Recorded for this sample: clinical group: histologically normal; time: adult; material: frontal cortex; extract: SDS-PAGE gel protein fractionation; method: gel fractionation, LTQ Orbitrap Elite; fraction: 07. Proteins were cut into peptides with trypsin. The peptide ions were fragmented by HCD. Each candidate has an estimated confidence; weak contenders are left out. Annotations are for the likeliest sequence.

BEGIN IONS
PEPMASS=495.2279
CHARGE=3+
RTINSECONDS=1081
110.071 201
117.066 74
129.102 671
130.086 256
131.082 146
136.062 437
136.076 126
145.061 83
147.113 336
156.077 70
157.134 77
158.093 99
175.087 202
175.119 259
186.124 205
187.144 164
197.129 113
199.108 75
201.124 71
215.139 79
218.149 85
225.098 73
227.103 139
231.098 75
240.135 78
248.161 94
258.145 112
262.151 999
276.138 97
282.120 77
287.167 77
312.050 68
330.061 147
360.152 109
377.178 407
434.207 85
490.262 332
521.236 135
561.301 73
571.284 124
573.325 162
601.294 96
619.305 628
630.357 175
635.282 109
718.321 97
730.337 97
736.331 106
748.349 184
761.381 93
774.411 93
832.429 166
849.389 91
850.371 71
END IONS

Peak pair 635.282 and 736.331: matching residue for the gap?
The separation is 101.049, consistent with threonine (T) at residue mass 101.048.

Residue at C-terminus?
R, arginine.

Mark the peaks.
  117.066 int. GS-CO
  145.061 int. GS
  158.093 y1-NH3
  175.119 y1
  231.098 int. TE
  262.151 y2
  276.138 b2
  360.152 int. TGSN
  434.207 b4
  490.262 y4
  521.236 b5
  571.284 b6-CH4SO
  601.294 y5-H2O
  619.305 y5
  635.282 b6
  718.321 b7-H2O
  730.337 y6-H2O
  736.331 b7
  748.349 y6
  849.389 y7

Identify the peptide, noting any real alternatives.
KM(+15.99)TGSNTEEIDSR
How sure: secure, 99%

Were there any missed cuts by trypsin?
Count: 1. Location: after K1.

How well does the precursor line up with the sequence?
The error is -0.1 ppm, given a calculated m/z of 495.2280.

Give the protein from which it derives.
Oxidation resistance protein 1 (OXR1, Q8N573), residues 303 to 315.